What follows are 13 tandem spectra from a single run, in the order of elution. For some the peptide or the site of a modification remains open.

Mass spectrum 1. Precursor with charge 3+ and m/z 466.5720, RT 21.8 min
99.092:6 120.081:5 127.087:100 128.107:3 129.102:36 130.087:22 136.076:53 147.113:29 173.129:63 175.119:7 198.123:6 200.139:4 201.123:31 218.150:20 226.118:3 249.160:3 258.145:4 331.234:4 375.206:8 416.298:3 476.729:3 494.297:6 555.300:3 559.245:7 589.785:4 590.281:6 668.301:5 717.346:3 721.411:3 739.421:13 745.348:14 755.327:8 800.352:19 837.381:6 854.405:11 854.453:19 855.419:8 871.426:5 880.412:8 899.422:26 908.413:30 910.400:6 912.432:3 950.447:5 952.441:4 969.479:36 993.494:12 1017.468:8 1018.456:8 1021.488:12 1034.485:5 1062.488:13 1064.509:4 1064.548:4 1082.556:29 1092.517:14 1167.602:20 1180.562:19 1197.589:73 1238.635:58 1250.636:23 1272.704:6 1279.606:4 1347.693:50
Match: SIDIDDEH(cam)KLR
Match confidence: 45%
Competing matches: SIDIDDE(cam)HKLR (confidence 25%)
Fragment matches under the best match: 173.129 -> a2 | 175.119 -> y1 | 200.139 -> y3-NH3++ | 201.123 -> b2 | 416.298 -> y3 | 476.729 -> y7-NH3++ | 721.411 -> y5-H2O | 739.421 -> y5 | 854.453 -> y6 | 952.441 -> y7-NH3 | 969.479 -> y7 | 1064.548 -> y8-H2O | 1082.556 -> y8 | 1180.562 -> y9-NH3 | 1197.589 -> y9

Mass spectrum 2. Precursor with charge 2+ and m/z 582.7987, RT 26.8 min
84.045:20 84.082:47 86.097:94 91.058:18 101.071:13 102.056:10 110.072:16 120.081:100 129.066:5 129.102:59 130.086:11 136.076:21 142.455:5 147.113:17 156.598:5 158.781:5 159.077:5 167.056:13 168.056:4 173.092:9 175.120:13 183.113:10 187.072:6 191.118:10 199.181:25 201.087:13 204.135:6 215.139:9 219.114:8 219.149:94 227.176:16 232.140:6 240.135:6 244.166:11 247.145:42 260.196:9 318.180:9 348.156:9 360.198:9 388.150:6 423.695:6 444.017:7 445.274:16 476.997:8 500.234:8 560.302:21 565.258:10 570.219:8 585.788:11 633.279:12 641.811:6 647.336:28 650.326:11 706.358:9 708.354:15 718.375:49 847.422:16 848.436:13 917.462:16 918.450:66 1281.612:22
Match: VFAEASN(deam)GQIK
Match confidence: 99%
Molecular formula: C51H81N13O18
Theoretical neutral mass: 1163.5823 Da
Protein match: Oxidoreductase (CAALFM_C401510WA, Q5AML3)
Fragment matches: 84.045 -> imm(E-H2O) | 84.082 -> imm(K-NH3) | 86.097 -> imm(L/I) | 101.071 -> imm(Q) | 102.056 -> imm(E) | 120.081 -> imm(F) | 129.102 -> y1-H2O | 130.086 -> y1-NH3 | 147.113 -> y1 | 159.077 -> int(AS) | 173.092 -> int(AE-CO) | 191.118 -> int(FA-CO) | 201.087 -> int(AE) | 219.114 -> int(FA) | 219.149 -> a2 | 247.145 -> b2 | 260.196 -> y2 | 318.180 -> b3 | 348.156 -> int(FAE) | 445.274 -> y4 | 560.302 -> y5 | 647.336 -> y6 | 718.375 -> y7 | 847.422 -> y8 | 918.450 -> y9

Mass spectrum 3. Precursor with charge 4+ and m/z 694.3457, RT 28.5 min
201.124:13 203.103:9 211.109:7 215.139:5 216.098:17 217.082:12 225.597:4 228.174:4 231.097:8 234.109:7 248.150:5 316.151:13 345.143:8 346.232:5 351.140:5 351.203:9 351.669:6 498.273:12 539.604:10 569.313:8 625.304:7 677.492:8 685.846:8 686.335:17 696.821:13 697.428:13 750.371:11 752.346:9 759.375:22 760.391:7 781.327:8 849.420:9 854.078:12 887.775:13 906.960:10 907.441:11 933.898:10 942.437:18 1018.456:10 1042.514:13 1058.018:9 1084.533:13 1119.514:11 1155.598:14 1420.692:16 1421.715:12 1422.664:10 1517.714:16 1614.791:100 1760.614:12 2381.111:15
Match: LTTENTSSKPTPPPKNDETTHFGFK
Match confidence: 90%
Molecular formula: C122H188N32O42
Theoretical neutral mass: 2773.3559 Da
Protein match: 2-methoxy-6-polyprenyl-1,4-benzoquinol methylase, mitochondrial (COQ5, Q59ZE2)
Fragment matches: 203.103 -> int(TT) | 215.139 -> b2 | 216.098 -> int(NT) | 231.097 -> int(TE) | 345.143 -> int(TEN) | 351.203 -> y3 | 498.273 -> y4 | 750.371 -> y13-H2O++ | 759.375 -> y13++ | 849.420 -> y15-H2O++ | 854.078 -> y23+++ | 887.775 -> y24+++ | 906.960 -> y16++ | 1042.514 -> b10-NH3 | 1058.018 -> y19++ | 1420.692 -> y12 | 1517.714 -> y13 | 1614.791 -> y14

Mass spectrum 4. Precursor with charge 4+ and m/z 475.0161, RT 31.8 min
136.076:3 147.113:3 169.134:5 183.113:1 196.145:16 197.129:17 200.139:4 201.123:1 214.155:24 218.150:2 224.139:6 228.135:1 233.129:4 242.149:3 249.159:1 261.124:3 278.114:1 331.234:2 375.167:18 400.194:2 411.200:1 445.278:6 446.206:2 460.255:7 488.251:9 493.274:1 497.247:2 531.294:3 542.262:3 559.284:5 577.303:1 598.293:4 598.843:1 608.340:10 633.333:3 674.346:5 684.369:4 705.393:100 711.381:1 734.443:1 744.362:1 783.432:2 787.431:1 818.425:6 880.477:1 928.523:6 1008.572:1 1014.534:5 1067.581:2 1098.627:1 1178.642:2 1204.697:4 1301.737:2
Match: NERPPPPVKDQLTYLK picked at isotope +2
Match confidence: 90%
Molecular formula: C86H139N23O25
Theoretical neutral mass: 1894.0312 Da
Protein match: WKF domain-containing protein (CAALFM_C307600WA, Q5ADW1)
Fragment matches: 136.076 -> imm(Y) | 147.113 -> y1 | 400.194 -> b3 | 497.247 -> b4 | 818.425 -> b14++ | 880.477 -> y7 | 1008.572 -> y8 | 1204.697 -> y10 | 1301.737 -> y11

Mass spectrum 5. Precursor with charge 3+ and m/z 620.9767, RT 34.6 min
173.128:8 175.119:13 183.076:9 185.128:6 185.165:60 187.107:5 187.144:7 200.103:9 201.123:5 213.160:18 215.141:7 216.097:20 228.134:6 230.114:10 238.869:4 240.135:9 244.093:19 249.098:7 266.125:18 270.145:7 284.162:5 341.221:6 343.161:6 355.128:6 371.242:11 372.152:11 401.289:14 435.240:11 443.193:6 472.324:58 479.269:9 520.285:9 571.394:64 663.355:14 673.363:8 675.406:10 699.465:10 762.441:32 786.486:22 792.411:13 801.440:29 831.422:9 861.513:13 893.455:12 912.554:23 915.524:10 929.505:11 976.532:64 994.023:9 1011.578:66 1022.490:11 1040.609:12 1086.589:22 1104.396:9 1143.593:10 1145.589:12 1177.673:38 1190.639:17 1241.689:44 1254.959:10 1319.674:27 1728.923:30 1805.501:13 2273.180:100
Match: AQD(cam)AVEDVDVSAESIKK
Match confidence: 90%
Molecular formula: C77H129N21O32
Theoretical neutral mass: 1859.9113 Da
Protein match: Asr2p (ASR2, A0A1D8PTU7)
Fragment matches: 183.076 -> b2-NH3 | 200.103 -> b2 | 355.128 -> b3-NH3 | 372.152 -> b3 | 443.193 -> b4 | 675.406 -> y6 | 762.441 -> y7 | 831.422 -> y15++ | 861.513 -> y8 | 976.532 -> y9 | 1190.639 -> y11 | 1319.674 -> y12

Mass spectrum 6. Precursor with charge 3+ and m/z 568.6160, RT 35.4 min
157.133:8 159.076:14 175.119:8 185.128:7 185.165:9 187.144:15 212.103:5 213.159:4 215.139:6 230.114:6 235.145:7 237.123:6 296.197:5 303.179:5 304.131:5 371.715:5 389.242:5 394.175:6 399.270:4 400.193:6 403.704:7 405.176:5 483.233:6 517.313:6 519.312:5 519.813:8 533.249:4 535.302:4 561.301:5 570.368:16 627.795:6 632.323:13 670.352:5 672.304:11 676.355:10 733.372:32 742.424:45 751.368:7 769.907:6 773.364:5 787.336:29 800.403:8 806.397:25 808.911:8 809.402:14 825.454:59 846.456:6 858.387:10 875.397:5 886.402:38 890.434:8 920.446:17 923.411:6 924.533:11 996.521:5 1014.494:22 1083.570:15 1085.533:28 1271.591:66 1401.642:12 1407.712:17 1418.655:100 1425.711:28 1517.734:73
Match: TEDKSPEAITAD(cam)LEK
Match confidence: 35%
Fragment matches: 389.242 -> y3 | 394.175 -> b7++ | 632.323 -> y5 | 733.372 -> y6 | 787.336 -> b7 | 846.456 -> y7 | 858.387 -> b8

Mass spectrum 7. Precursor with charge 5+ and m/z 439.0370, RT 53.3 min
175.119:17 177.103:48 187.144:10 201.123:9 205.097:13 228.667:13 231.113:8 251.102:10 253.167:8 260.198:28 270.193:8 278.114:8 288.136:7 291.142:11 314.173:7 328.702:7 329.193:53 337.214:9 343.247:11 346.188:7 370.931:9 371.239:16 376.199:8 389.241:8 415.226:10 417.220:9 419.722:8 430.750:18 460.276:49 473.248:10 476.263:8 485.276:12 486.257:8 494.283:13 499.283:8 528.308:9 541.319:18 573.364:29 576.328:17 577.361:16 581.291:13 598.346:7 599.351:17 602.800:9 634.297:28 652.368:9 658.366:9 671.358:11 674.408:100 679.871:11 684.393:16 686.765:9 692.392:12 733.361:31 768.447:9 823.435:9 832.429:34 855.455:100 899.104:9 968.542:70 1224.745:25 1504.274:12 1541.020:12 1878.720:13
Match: TNRFDVVYNLLSVRHNSR picked at isotope +1
Match confidence: 99%
Molecular formula: C95H152N32O28
Theoretical neutral mass: 2189.1454 Da
Protein match: NADH dehydrogenase [ubiquinone] iron-sulfur protein 3, mitochondrial (ALI1, A0A1D8PJ73)
Fragment matches: 175.119 -> y1 | 314.173 -> int(DVV) | 376.199 -> y3 | 419.722 -> y7-NH3++ | 476.263 -> y8-NH3++ | 541.319 -> y9++ | 598.346 -> y10++ | 602.800 -> b10-H2O++ | 634.297 -> b5 | 671.358 -> y11-NH3++ | 679.871 -> y11++ | 733.361 -> b6 | 832.429 -> b7 | 855.455 -> y7 | 968.542 -> y8

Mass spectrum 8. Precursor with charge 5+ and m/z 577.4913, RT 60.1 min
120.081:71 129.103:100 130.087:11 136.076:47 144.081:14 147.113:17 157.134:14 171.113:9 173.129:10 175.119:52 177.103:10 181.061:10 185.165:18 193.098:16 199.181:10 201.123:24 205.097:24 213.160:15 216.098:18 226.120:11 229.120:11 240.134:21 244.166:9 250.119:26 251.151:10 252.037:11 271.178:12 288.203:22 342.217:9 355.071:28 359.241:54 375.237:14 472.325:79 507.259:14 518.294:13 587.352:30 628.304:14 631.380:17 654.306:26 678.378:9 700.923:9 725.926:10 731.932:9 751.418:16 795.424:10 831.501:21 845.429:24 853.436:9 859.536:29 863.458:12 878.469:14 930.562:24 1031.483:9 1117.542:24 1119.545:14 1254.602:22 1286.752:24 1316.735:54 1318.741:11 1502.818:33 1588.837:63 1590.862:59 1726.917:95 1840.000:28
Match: SQKYADGFM(ox)IHSGQPTRDFIDIAIR picked at isotope +1
Match confidence: 90%
Molecular formula: C127H196N36O39S
Theoretical neutral mass: 2881.4181 Da
Protein match: Small ribosomal subunit protein uS3 (RPS3, A0A1D8PSV5)
Fragment matches: 120.081 -> imm(F) | 136.076 -> imm(Y) | 175.119 -> y1 | 216.098 -> b2 | 271.178 -> y2-NH3 | 288.203 -> y2 | 342.217 -> y3-NH3 | 359.241 -> y3 | 472.325 -> y4 | 507.259 -> b4 | 587.352 -> y5 | 751.418 -> y13++ | 863.458 -> y15++ | 1316.735 -> y11 | 1588.837 -> y14

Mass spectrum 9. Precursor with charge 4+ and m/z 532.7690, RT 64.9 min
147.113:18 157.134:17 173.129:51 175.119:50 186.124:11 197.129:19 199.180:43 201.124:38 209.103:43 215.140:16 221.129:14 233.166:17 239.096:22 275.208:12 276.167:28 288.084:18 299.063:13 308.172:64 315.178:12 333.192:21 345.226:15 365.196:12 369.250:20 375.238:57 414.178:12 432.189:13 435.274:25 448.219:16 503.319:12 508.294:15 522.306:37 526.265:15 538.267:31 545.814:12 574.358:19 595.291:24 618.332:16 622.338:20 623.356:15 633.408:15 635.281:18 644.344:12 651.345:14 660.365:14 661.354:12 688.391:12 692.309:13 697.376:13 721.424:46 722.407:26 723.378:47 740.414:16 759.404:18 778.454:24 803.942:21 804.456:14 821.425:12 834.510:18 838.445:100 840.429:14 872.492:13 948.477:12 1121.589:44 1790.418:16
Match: no reliable match

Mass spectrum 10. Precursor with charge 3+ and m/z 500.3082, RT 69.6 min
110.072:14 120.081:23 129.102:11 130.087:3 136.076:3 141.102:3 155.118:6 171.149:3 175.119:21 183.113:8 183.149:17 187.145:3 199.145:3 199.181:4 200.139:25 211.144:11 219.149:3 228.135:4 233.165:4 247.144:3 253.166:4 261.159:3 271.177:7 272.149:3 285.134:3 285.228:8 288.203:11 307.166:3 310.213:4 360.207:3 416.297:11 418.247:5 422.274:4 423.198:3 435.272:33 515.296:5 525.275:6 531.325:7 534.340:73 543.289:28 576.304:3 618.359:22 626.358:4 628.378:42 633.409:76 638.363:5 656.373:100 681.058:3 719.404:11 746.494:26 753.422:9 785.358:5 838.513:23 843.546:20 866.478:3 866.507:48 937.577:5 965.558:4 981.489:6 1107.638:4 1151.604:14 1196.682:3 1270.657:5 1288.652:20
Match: LRE(cam)SLPLVVFLR
Match confidence: 60%
Competing matches: (cam)-LRESLPLVVFLR (confidence 10%)
Fragment matches under the best match: 120.081 -> imm(F) | 171.149 -> int(VV-CO) | 175.119 -> y1 | 183.149 -> int(LP-CO) | 199.145 -> int(VV) | 211.144 -> int(LP) | 219.149 -> int(VF-CO) | 233.165 -> int(FL-CO) | 247.144 -> int(VF) | 253.166 -> b2-NH3 | 261.159 -> int(FL) | 271.177 -> y2-NH3 | 272.149 -> b4++ | 288.203 -> y2 | 310.213 -> int(PLV) | 418.247 -> y3-NH3 | 422.274 -> y7++ | 435.272 -> y3 | 515.296 -> a4 | 525.275 -> b4-H2O | 534.340 -> y4 | 543.289 -> b4 | 628.378 -> a5 | 633.409 -> y5 | 638.363 -> b5-H2O | 656.373 -> b5 | 746.494 -> y6 | 753.422 -> b6 | 838.513 -> a7 | 843.546 -> y7 | 866.507 -> b7

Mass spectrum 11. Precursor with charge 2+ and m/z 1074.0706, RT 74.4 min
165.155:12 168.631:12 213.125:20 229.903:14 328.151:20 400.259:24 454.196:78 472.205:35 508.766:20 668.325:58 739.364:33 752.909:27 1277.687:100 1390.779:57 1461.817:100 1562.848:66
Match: (fo)-IADSGLTALSYTQELRPGVK
Match confidence: 40%
Fragment matches: 213.125 -> b2 | 328.151 -> b3 | 400.259 -> y4 | 454.196 -> b5-H2O | 472.205 -> b5 | 668.325 -> b7-H2O | 739.364 -> b8-H2O | 1277.687 -> y11 | 1390.779 -> y12 | 1461.817 -> y13 | 1562.848 -> y14

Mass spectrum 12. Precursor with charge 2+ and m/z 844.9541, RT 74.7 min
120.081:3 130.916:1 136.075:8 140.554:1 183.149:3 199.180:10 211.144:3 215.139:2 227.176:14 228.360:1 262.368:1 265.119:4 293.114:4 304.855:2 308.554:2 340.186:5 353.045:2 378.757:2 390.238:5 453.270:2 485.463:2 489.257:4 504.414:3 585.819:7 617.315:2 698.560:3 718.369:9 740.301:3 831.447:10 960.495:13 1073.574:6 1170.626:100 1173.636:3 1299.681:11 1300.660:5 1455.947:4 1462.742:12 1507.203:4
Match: no reliable match

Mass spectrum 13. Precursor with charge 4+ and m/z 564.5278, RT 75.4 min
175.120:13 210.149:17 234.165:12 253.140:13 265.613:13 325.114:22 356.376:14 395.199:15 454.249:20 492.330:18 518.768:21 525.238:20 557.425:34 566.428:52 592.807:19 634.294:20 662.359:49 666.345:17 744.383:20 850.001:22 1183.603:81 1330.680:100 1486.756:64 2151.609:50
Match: ETYDLFGVFFEGH(cam)PDLRR
Match confidence: 20%
Competing matches: ETYDLFGVFFEGHPD(cam)LRR (confidence 15%)
Fragment matches under the best match: 175.120 -> y1 | 395.199 -> y9+++ | 454.249 -> y7++ | 518.768 -> y8++ | 1183.603 -> y9 | 1330.680 -> y10 | 1486.756 -> y12

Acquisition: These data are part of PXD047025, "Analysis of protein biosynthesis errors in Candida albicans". The sample under study is from Candida albicans. Sample conditions: strain: T0; genotype: wild type; material: cells; medium: YPD; time: exponential phase (OD 1.0-1.5). Digest: trypsin. Mass spectrometer used: Q Exactive.